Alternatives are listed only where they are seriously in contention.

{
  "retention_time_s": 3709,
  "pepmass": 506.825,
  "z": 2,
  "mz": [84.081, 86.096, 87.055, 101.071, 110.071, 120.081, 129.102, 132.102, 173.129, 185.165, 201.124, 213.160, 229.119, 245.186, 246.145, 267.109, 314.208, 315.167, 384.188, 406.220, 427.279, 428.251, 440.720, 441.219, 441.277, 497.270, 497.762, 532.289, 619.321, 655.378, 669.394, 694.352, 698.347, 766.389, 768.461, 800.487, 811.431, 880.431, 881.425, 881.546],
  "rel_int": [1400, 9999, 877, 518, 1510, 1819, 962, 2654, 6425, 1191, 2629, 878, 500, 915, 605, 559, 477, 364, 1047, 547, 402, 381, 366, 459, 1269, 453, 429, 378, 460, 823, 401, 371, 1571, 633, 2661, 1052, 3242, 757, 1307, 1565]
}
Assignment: VIGGTIGGLLL (more likely than not, 70%); alternatively VLQKGEILL (less likely, 20%)
Another sequence also explains some of the peaks.
Measured neutral mass: 1011.635 Da
Peaks accounted for (best match):
* 86.096 = L/I immonium
* 132.102 = y1
* 185.165 = a2
* 213.160 = b2
* 245.186 = y2
* 428.251 = b5
* 655.378 = b8
* 768.461 = b9
* 800.487 = y9
* 881.546 = b10
Likely co-fragmented peptide: KAFGQSFNL (2+, m/z 506.27): y2 246.145, b5 532.289, b6 619.321, b7 766.389, b8 880.431

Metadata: The sample originates from Homo sapiens. Recorded for this sample: run type: fraction series; strain: SK-N-MC expressing HLA-A*02:01; material: cells; health: Ewing sarcoma; treatment: interferon gamma; dose: 100 IU/mL; time: 24 h; extract: HLA class I peptides (bb7.2 immunoprecipitation); fraction: 2. Proteolytic digestion was not part of the sample preparation. Acquisition details: instrument Orbitrap Fusion, fragmentation HCD.